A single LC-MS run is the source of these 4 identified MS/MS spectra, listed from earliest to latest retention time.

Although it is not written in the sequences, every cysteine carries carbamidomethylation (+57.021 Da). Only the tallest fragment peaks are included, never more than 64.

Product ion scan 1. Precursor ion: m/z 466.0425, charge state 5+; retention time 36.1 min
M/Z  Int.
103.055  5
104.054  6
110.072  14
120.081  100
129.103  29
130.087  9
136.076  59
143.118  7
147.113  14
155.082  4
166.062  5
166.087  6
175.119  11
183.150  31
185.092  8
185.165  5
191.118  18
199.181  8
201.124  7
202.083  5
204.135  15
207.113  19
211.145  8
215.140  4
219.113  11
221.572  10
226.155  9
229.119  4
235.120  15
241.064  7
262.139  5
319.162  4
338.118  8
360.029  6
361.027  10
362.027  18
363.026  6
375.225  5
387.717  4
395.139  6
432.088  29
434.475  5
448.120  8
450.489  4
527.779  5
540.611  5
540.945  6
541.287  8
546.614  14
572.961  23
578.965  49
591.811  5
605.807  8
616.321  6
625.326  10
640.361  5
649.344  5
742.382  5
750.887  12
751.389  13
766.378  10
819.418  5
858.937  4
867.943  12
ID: FAYPIPHTTRPPKKDEEN[+0.9840]GK, 90%
Calculated monoisotopic mass: 2325.1753 Da | Intensity explained: 57%
Assigned peaks:
120.08 immonium F
136.08 immonium Y
578.97 y15 3+
183.15 internal-PI-CO
129.10 y1-H2O
191.12 a2
235.12 internal-PH
204.14 y2
147.11 y1
110.07 immonium H
546.61 y14 3+
751.39 y13 2+ isotope
867.94 y15 2+
750.89 y13 2+
219.11 b2
130.09 y1-NH3
226.16 internal-PK
211.15 internal-PI
819.42 y14 2+
858.94 y15-H2O 2+
319.16 y3

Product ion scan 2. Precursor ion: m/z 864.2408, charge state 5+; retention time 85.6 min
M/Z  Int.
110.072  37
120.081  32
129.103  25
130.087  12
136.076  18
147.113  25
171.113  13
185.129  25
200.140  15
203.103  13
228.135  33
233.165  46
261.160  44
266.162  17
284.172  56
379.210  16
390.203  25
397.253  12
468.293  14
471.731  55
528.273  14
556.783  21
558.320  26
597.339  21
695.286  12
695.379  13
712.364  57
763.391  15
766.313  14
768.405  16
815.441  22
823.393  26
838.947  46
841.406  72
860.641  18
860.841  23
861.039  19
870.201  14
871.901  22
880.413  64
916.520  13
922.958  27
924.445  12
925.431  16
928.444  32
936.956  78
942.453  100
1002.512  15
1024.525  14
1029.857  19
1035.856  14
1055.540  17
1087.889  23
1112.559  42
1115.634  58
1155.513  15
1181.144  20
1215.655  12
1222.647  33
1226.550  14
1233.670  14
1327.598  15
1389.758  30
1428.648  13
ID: LFEYKEDSKLDYNNIPTVVFSHPPIGTVGLTEDEAIHK via the M+1 peak, 90%
Calculated monoisotopic mass: 4315.1689 Da | Intensity explained: 76%
Assigned peaks:
942.45 y8
936.96 b15 2+
841.41 y7
880.41 b14 2+
712.36 y6
284.17 y2
471.73 y8 2+
233.17 a2
838.95 y16 2+
261.16 b2
1112.56 y10
110.07 immonium H
228.14 internal-NI
1222.65 y23 2+
928.44 b15-NH3 2+
120.08 immonium F
823.39 b13 2+
390.20 b3
147.11 y1
185.13 internal-AI
129.10 y1-H2O
860.84 precursor-NH3 5+ isotope
1087.89 b29 3+
815.44 y23 3+
871.90 b14-NH3 2+
597.34 y5
556.78 y10 2+
861.04 precursor-NH3 5+ 2nd isotope
860.64 precursor-NH3 5+
136.08 immonium Y
1055.54 y9
266.16 y2-H2O
925.43 b7
200.14 internal-NI-CO
1035.86 b27 3+
528.27 y9 2+
1024.53 y19 2+
468.29 y4
171.11 internal-IG
397.25 y3
924.45 y8-H2O
130.09 y1-NH3

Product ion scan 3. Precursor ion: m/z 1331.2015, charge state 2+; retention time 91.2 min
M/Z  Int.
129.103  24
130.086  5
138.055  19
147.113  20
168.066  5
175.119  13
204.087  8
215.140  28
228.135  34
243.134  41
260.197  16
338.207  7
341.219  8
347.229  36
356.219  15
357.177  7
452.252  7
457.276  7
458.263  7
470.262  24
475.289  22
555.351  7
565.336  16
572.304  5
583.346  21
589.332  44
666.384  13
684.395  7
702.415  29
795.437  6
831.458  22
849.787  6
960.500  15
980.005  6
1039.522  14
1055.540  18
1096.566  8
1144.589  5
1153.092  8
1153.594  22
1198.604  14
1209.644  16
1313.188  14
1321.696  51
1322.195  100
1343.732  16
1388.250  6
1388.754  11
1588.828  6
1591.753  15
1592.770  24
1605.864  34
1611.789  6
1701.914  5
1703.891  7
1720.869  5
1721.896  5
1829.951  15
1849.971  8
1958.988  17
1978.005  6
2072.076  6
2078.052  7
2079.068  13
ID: ELLNLTQQDYVNRIEELNQSLK via the M+1 peak, 90%
Calculated monoisotopic mass: 2659.3817 Da | Intensity explained: 82%
Assigned peaks:
1322.20 precursor-NH3 2+
1321.70 precursor-H2O 2+
589.33 y5
243.13 b2
347.23 y3
228.14 internal-LN
1605.86 y13
702.42 y6
215.14 a2
470.26 b4
129.10 y1-H2O
1153.59 y19 2+ isotope
475.29 y4
831.46 y7
583.35 b5
147.11 y1
1055.54 b9
1958.99 b16
1209.64 y20 2+
260.20 y2
1343.73 y11
565.34 b5-H2O
960.50 y8
356.22 b3
1829.95 b15
1039.52 y17 2+
2079.07 y17 isotope
666.38 b6-H2O
341.22 internal-LLN
1153.09 y19 2+
2078.05 y17
684.40 b6
457.28 y4-H2O
452.25 b4-H2O
458.26 y4-NH3
555.35 a5
338.21 b3-H2O
357.18 internal-ELN
980.01 b16 2+
2072.08 b17
1588.83 y13-NH3
130.09 y1-NH3
1144.59 y19-NH3 2+
572.30 y5-NH3

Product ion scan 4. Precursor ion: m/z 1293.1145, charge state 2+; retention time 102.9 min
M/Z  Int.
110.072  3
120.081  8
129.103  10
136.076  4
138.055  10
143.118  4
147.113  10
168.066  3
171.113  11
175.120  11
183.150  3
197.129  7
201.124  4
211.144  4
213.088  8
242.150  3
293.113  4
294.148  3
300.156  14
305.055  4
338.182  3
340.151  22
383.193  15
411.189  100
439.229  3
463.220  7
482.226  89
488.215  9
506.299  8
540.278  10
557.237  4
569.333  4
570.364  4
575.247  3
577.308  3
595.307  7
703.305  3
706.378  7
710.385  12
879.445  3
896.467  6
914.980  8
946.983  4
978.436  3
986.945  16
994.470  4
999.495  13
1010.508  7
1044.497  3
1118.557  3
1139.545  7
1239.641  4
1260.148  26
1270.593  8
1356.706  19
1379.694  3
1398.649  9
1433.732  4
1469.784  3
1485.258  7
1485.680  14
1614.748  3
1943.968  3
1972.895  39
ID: QDLAAIPDFQSGAMENWGLTTYR via the M+1 peak, 85%
Calculated monoisotopic mass: 2583.2064 Da | Intensity explained: 66%
Assigned peaks:
411.19 b4-NH3
482.23 b5-NH3
1972.90 y17
340.15 b3-NH3
986.95 y17 2+
1485.68 y13
300.16 internal-DLA
710.39 y6
175.12 y1
171.11 internal-GL
540.28 y4
488.22 internal-PDFQ
1398.65 y12
1270.59 y10
120.08 immonium F
213.09 internal-PD
1139.55 y9
595.31 b6-NH3
1010.51 y8
896.47 y7
211.14 internal-IP
143.12 internal-GL-CO
136.08 immonium Y
439.23 y3
978.44 y17-NH3 2+
575.25 internal-PDFQS
879.45 y7-NH3
183.15 internal-IP-CO
338.18 y2

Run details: The sample analysed here came from Homo sapiens. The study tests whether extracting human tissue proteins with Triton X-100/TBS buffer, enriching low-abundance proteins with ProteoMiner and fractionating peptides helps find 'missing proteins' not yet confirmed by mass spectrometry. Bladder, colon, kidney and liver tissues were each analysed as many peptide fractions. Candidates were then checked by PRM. Conditions of this sample: material: bladder tissue; method: LC-MS/MS, Q Exactive HF. The peptides result from digestion with trypsin. The peptide ions were fragmented by HCD.